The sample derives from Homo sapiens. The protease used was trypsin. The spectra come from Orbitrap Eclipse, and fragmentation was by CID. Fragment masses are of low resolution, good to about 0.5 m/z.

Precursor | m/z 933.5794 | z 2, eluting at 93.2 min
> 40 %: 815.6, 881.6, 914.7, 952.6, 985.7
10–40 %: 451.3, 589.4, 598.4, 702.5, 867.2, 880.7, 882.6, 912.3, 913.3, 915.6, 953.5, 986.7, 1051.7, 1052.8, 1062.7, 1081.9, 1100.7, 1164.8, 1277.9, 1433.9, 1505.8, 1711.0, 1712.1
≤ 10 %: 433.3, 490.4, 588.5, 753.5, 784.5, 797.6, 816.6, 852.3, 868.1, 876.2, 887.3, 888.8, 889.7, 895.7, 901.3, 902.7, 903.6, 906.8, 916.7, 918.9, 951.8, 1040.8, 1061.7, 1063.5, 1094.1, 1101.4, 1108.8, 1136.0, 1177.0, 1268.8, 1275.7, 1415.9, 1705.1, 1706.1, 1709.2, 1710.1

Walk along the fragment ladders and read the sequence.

The precursor is at m/z 933.5794, its charge is 2+, and its neutral mass is 1865.144 Da.

y ladder, read from the C-terminal end, beginning with water plus a proton (19.018):
y1 451.3: +432.3 = K(+304.21)
y2 598.4: +147.1 = F
y3 784.5: +186.1 = W
y4 881.6: +97.1 = P
y5 952.6: +71.0 = A
y6 1051.7: +99.1 = V
y7 1164.8: +113.1 = L/I
y8 1277.9: +113.1 = L/I
y(n) 1433.9: +156.0 = possibly R, or G + V
MH+ exceeds the last y ion by 432.3, corresponding to Q with the terminal +304.21

b series (read from the N-terminus; start 1.007, a proton):
b1 433.3: +432.3 = Q with the terminal +304.21
b2 490.4: +57.1 = G
b3 589.4: +99.0 = V
b4 702.5: +113.1 = L/I
b5 815.6: +113.1 = L/I
b6 914.7: +99.1 = V
b7 985.7: +71.0 = A
b9 1268.8: +283.1 = possibly P + W
b10 1415.9: +147.1 = F
Spacing between the final b ion and MH+ minus water: 432.2 = K(+304.21)

matched_peptide = (tmtpro)-QGVLLVAPWFK(tmtpro); calculated_mass = 1865.142 Da. The mass differences alone cannot distinguish L from I.

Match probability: 0.99
Assignments: 433.3 b1, 451.3 y1, 490.4 b2, 589.4 b3, 598.4 y2, 702.5 b4, 784.5 y3, 797.6 b5-18, 815.6 b5, 816.6 b5 iso1, 881.6 y4, 882.6 y4 iso1, 914.7 b6, 915.6 b6 iso1, 952.6 y5, 953.5 y5 iso1, 985.7 b7, 986.7 b7 iso1, 1051.7 y6, 1052.8 y6 iso1, 1164.8 y7, 1268.8 b9, 1277.9 y8, 1415.9 b10, 1433.9 y10